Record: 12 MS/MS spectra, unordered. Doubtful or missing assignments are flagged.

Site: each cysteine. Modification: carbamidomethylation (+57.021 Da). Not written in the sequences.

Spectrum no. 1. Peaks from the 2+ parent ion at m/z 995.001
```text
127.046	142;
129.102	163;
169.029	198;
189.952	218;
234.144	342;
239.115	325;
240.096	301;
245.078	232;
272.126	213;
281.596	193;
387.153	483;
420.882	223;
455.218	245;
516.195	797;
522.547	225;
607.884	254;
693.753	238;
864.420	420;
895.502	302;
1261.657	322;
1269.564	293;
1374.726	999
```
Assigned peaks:
* 129.10 = y1-H2O
* 234.14 = y2
* 239.12 = internal TH
* 245.08 = internal DE
* 272.13 = b2
* 387.15 = b3
* 516.20 = b4
* 895.50 = y8
* 1261.66 = y11
* 1374.73 = y12
Top candidate: [Carbamyl]-DIDEVLQTHTVFTNVSK
Match confidence: very low

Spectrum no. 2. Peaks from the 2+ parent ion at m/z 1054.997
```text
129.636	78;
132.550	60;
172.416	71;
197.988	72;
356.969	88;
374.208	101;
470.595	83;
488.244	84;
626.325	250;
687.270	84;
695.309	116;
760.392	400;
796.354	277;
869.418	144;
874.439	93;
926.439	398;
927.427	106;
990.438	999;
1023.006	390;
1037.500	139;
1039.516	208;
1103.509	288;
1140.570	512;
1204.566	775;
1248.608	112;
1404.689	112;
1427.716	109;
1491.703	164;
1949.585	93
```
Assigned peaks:
* 695.31 = y6
* 796.35 = y7
* 869.42 = y8-CH4SO
* 926.44 = y9-CH4SO
* 990.44 = y9
* 1039.52 = y10-CH4SO
* 1103.51 = y10
* 1140.57 = y11-CH4SO
* 1204.57 = y11
* 1404.69 = y13
* 1427.72 = y14-CH4SO
* 1491.70 = y14
Top candidate: LSEGETSTVTIGHTAM[Oxidation]SQDK via the M+1 peak
Match confidence: fairly high
Chemical formula: C85H142N24O36S

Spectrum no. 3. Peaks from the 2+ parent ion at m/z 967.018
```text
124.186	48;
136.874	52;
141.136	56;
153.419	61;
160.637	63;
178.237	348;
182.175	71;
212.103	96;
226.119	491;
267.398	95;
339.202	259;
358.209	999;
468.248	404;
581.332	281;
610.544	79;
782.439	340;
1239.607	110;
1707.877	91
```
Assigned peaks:
* 212.10 = internal PN
* 226.12 = b2
* 339.20 = b3
* 358.21 = y3
* 468.25 = b4
* 581.33 = b5
* 782.44 = y7
* 1239.61 = y11
Top candidate: PQLELIDENVPDLVPNK
Match confidence: fairly high
Chemical formula: C86H141N21O29

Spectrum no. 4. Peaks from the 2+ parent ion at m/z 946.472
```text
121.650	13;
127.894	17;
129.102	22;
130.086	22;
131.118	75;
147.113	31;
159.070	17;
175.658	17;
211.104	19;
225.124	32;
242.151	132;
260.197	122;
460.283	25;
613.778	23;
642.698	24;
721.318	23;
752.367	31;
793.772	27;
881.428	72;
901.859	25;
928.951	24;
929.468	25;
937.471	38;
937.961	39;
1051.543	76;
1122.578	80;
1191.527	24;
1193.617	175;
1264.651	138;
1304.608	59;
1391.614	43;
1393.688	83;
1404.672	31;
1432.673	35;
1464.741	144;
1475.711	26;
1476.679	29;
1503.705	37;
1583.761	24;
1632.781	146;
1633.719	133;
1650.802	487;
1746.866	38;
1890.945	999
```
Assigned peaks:
* 129.10 = y1-H2O
* 130.09 = y1-NH3
* 147.11 = y1
* 225.12 = b2-NH3
* 242.15 = b2
* 260.20 = y2
* 460.28 = y4
* 752.37 = b8-H2O
* 881.43 = y17-NH3++
* 937.47 = prec-H2O++
* 937.96 = prec-NH3++
* 1051.54 = y9
* 1122.58 = y10
* 1193.62 = y11
* 1264.65 = y12
* 1304.61 = b13
* 1393.69 = y13
* 1404.67 = a14
* 1432.67 = b14
* 1464.74 = y14
* 1475.71 = a15
* 1503.71 = b15
* 1632.78 = y16-H2O
* 1650.80 = y16
Top candidate: LQGEAEAAAAQLEQAELK + a sodium ion in place of a proton (+21.982 Da) (site open)
Match confidence: fairly high

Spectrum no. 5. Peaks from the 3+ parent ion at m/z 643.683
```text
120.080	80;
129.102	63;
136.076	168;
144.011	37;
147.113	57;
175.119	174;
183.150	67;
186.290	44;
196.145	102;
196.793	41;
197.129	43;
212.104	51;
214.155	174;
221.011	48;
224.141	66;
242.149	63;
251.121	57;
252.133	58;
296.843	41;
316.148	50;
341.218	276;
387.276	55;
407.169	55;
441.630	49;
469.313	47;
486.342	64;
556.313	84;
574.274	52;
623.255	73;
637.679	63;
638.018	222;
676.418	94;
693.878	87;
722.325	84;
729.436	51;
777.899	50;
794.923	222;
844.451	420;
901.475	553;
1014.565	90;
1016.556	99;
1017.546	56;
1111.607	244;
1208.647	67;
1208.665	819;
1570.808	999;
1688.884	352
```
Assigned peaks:
* 120.08 = F immonium
* 175.12 = y1
* 212.10 = internal PN
* 214.16 = a2
* 224.14 = b2-H2O
* 242.15 = b2
* 341.22 = b3
* 637.68 = prec-H2O+++
* 638.02 = prec-NH3+++
* 676.42 = y6
* 693.88 = y12++
* 794.92 = y13++
* 844.45 = y14++
* 1016.56 = y9
* 1570.81 = b13
Top candidate: QLVW[Oxidation]VRDPNEGFILAR
Match confidence: low

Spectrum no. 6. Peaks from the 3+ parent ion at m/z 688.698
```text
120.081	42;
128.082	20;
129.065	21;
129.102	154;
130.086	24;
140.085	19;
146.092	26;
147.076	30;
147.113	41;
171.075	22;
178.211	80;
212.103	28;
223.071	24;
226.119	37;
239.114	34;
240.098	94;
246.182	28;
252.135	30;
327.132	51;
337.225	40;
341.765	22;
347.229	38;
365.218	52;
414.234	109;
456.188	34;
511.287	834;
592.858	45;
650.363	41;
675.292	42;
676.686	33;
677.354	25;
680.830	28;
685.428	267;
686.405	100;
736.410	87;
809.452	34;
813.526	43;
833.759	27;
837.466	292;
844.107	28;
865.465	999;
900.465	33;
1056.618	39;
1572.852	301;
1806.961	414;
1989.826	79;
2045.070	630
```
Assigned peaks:
* 120.08 = F immonium
* 129.10 = y1-H2O
* 130.09 = y1-NH3
* 147.11 = y1
* 239.11 = b2-H2O
* 240.10 = b2-NH3
* 246.18 = y2
* 327.13 = b3-NH3
* 347.23 = y3
* 592.86 = y10++
* 650.36 = y11++
* 680.83 = b12-H2O++
* 685.43 = y6
* 736.41 = y13++
* 813.53 = y7
* 900.47 = b16-H2O++
* 1056.62 = y9
* 1572.85 = y14
* 1806.96 = y16
Top candidate: QQSFTTADKNEKPQITVK via the M+1 peak
Match confidence: high
Chemical formula: C89H147N25O31

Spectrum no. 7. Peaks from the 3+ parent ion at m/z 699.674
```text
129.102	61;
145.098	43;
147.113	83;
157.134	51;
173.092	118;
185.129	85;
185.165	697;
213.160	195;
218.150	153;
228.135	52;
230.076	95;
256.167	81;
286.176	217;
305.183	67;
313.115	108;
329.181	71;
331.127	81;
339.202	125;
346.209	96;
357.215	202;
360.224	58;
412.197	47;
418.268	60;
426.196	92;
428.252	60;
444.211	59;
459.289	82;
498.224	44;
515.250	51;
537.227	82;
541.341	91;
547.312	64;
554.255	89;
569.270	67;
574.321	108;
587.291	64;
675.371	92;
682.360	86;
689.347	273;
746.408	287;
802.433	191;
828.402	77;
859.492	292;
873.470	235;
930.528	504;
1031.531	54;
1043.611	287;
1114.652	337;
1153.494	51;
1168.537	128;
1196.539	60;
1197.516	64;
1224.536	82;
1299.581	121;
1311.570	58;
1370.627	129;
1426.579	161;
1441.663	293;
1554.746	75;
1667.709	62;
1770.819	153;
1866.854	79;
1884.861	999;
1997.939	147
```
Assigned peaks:
* 129.10 = y1-H2O
* 147.11 = y1
* 157.13 = internal LA-CO
* 185.13 = internal LA
* 185.17 = a2
* 213.16 = b2
* 218.15 = y2
* 228.14 = internal IN
* 230.08 = internal ND
* 256.17 = internal LAA
* 286.18 = internal TLA
* 313.12 = internal NDT-H2O
* 329.18 = y3-NH3
* 331.13 = internal NDT
* 346.21 = y3
* 357.22 = internal TLAA
* 444.21 = internal INDT
* 459.29 = y4
* 574.32 = y5
* 689.35 = y6
* 802.43 = y7
* 828.40 = y16++
* 873.47 = y8
* 1031.53 = y10
* 1168.54 = y11
* 1299.58 = y12
* 1370.63 = y13
* 1441.66 = y14
* 1554.75 = y15
* 1770.82 = y17
* 1866.85 = y18-H2O
* 1884.86 = y18
* 1997.94 = y19
Top candidate: VINDTLAAMDSAALDDLQAK, carrying a sodium ion in place of a proton (+21.982 Da) at an undetermined site
Match confidence: fairly high

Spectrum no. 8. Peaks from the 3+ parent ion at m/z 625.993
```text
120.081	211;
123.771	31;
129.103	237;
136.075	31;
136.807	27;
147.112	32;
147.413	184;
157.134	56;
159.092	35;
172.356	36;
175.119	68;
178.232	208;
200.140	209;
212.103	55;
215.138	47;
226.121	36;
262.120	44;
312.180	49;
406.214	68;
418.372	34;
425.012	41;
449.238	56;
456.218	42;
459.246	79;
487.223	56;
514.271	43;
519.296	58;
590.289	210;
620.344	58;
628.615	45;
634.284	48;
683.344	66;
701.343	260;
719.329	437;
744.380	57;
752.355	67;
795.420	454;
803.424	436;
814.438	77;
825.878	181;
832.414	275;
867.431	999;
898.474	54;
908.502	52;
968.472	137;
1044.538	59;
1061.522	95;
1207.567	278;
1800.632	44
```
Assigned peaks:
* 120.08 = F immonium
* 175.12 = y1
* 226.12 = b2-H2O
* 312.18 = y2
* 449.24 = b9-H2O++
* 459.25 = y3
* 590.29 = y4
* 683.34 = b7-H2O
* 701.34 = b7
* 719.33 = y5
* 814.44 = b8
* 832.41 = y6
* 1061.52 = y8
Top candidate: KDLDAGTLTQIEMFHR via the M+1 peak
Match confidence: fairly high
Chemical formula: C81H131N23O26S

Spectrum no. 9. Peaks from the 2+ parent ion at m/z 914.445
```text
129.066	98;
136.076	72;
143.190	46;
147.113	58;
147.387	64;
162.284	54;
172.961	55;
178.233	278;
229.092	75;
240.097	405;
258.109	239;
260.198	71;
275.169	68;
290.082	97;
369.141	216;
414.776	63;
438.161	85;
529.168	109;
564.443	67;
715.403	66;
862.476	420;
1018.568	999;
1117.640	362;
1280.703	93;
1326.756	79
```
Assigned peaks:
* 136.08 = Y immonium
* 147.11 = y1
* 229.09 = internal NN
* 240.10 = b2-H2O
* 258.11 = b2
* 260.20 = y2
* 290.08 = internal EC
* 369.14 = b3-H2O
* 529.17 = b4-H2O
* 715.40 = y6
* 862.48 = y7
* 1018.57 = y9
* 1117.64 = y10
* 1280.70 = y11
Top candidate: EQECYVGVFNNNIIK via the M+1 peak
Match confidence: high
Chemical formula: C80H123N21O26S

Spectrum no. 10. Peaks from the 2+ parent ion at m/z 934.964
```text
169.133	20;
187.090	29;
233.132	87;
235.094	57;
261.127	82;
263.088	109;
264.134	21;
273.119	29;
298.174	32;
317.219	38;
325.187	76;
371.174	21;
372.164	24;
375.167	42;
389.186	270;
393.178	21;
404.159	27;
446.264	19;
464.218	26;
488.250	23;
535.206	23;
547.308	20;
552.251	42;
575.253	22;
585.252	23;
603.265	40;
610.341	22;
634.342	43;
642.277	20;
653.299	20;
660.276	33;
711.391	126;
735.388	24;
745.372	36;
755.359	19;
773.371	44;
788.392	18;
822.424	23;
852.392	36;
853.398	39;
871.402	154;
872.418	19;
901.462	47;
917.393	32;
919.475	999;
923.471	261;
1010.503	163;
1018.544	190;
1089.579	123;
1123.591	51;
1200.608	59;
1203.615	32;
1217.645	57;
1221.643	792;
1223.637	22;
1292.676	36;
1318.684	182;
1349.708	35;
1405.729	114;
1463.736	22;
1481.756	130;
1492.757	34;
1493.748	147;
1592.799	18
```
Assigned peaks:
* 235.09 = a2
* 263.09 = b2
* 610.34 = y5
* 711.39 = y6
* 923.47 = y8
* 1010.50 = y9
* 1123.59 = y10
* 1203.62 = y11-NH3
* 1405.73 = y14
* 1492.76 = y15
* 1493.75 = y15 iso1
Top candidate: MMISGGAPLSPDTHAQVR via the M+1 peak
Match confidence: fairly high
Chemical formula: C78H130N24O25S2

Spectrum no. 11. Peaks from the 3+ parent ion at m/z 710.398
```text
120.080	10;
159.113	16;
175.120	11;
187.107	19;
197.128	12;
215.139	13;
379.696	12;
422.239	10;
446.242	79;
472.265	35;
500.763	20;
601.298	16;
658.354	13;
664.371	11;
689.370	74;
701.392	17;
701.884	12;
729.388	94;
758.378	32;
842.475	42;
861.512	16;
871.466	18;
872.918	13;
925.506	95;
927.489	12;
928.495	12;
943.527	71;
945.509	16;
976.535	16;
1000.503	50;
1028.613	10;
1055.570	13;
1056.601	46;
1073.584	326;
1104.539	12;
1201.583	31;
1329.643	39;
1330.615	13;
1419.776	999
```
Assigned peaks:
* 187.11 = y3-NH3++
* 472.27 = b9++
* 658.35 = b6
* 701.39 = a7
* 729.39 = b7
* 842.48 = b8
* 861.51 = y8
* 871.47 = y17-NH3++
* 925.51 = b9-H2O
* 943.53 = b9
* 976.54 = y9
* 1028.61 = a10
* 1055.57 = y10-H2O
* 1056.60 = b10
* 1073.58 = y10
Top candidate: RTIAESAITLPN[Deamidated]GLLTSDKK
Match confidence: medium

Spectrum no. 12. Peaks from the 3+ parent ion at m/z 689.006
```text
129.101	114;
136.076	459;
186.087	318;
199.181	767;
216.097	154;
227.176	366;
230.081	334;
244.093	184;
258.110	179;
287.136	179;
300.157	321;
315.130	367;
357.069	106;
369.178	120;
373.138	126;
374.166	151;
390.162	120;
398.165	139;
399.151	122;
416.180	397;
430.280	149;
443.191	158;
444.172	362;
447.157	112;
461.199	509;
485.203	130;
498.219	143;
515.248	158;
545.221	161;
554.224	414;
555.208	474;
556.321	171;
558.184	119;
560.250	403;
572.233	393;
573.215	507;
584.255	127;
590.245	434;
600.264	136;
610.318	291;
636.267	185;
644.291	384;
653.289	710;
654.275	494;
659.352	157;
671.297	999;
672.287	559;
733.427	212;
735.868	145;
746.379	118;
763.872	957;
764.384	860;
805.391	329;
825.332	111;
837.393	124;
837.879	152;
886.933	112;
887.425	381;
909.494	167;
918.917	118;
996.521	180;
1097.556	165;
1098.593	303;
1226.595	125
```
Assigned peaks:
* 136.08 = Y immonium
* 199.18 = a2
* 227.18 = b2
* 300.16 = internal DAL
* 430.28 = y4
* 659.35 = y6
* 763.87 = y14++
* 837.39 = b7
* 909.49 = y8
* 918.92 = y16++
* 996.52 = y9
* 1097.56 = y10
* 1226.60 = y11
Top candidate: LLYM[Oxidation]GGWETSHLNDALAR via the M+2 peak
Match confidence: fairly high
Chemical formula: C91H139N25O28S

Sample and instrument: Organisms in this study: Spodoptera frugiperda and Trichoplusia ni. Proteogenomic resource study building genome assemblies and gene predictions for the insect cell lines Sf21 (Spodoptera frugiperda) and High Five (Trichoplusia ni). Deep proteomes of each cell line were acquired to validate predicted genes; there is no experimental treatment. Proteolysis was carried out with trypsin. Fragment peaks have been charge-reduced to 1+ wherever their charge could be determined.